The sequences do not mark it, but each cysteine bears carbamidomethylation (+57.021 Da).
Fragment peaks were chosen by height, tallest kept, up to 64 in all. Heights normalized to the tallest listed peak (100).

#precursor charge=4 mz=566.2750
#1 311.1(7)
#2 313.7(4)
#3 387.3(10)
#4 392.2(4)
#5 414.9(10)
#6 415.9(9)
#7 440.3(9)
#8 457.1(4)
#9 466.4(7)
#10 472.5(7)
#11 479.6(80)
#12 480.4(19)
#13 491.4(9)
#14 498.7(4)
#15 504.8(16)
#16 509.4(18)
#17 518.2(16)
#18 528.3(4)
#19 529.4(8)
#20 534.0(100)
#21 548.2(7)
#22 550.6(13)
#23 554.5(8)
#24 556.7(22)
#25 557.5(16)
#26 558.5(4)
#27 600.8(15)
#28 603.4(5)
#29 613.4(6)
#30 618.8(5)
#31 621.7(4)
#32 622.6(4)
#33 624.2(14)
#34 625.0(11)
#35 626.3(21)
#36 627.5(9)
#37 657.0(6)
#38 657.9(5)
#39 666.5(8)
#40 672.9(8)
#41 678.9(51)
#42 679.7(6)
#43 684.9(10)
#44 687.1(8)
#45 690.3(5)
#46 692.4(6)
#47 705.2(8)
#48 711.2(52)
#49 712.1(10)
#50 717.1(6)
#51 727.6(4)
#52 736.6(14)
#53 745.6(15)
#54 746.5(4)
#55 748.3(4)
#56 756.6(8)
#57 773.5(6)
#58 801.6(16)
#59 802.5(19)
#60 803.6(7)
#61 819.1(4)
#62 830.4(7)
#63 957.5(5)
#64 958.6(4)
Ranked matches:
1. M[+15.9949]PYAGRPPMAATATGFGEVHGK: 60%
2. MPYAGRPPM[+15.9949]AATATGFGEVHGK: 40%
The doubt is over which residue is modified.
Source protein: 2-oxoglutarate dehydrogenase, mitochondrial (CHLRE_12g537200v5, A0A2K3D581)
Position in protein: 1003-1024
Protein's organism: Chlamydomonas reinhardtii
Neutral mass: 2261.071 Da
Annotation, assuming the first:
ion	m/z
y4	440.3
y6	626.3
y7	773.5
y7++	387.3
y8	830.4
b6	692.4
b9++	509.4
b13++	666.5
b15++	745.6
b16++	819.1
b20+++	687.1
b5-H2O	518.2

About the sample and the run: The sample was sourced from Chlamydomonas reinhardtii. Proteins were subjected to digestion with trypsin. The fragment scans are low resolution (about ±0.5 m/z).